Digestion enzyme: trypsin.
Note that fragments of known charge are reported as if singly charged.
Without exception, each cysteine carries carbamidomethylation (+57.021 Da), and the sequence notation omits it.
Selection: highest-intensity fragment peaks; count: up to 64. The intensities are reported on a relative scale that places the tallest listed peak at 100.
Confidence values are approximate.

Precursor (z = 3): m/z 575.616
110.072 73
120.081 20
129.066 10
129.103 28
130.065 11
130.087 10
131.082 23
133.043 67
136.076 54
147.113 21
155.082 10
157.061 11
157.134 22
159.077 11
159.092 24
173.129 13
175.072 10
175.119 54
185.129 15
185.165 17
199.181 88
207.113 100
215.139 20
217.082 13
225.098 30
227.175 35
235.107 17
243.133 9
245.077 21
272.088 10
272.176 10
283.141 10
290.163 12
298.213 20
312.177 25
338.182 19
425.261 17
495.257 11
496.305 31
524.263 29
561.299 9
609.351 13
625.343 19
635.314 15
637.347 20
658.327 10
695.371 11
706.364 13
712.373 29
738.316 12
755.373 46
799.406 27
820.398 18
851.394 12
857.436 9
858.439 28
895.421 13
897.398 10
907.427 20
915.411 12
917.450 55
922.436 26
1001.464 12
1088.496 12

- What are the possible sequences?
  HSIWLSSDSSEAIHR
Confidence in the match: 99%

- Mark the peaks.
  imm H 110.07 | imm W 159.09 | y1 175.12 | b2 225.10 | y2 312.18 | b3 338.18 | y3 425.26 | b4 524.26 | a5 609.35 | y5 625.34 | b5 637.35 | b6-H2O 706.36 | y6 712.37 | y7 799.41 | y8-NH3 897.40 | y9 1001.46 | y10 1088.50

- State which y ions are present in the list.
  y1, y2, y3, y5, y6, y7, y9 and y10.

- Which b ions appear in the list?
  b2, b3, b4 and b5.